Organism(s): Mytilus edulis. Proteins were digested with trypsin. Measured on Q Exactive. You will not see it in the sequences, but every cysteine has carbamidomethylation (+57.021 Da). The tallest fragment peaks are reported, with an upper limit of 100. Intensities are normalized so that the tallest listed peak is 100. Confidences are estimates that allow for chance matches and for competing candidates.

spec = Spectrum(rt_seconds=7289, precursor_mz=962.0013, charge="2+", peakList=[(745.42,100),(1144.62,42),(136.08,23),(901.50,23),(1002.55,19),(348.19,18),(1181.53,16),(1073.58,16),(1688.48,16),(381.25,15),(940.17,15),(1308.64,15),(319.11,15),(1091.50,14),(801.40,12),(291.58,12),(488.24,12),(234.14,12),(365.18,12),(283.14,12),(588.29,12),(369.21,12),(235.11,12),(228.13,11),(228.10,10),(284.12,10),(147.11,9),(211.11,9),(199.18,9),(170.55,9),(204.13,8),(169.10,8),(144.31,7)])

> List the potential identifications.
1. YAICSAIAATGVPALVMSK (strong)

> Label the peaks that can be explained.
y7 (745.42); y12 (1144.62); imm(Y) (136.08); y9 (901.50); y10 (1002.55); b3 (348.19); y11 (1073.58); VPAL internal (381.25); y2 (234.14); y3 (365.18); b2 (235.11); y1 (147.11); PA internal (169.10)

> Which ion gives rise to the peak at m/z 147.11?
That peak, m/z 147.11, is y1: the last residue (K), charge 1+.

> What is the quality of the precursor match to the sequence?
Taking 962.0075 as the calculated m/z, the error equals -6.5 ppm.

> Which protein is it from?
RP-L4e (MEDL_41054, A0A8S3T394), residues 131 to 149; it is shared, with other genes numbering 1.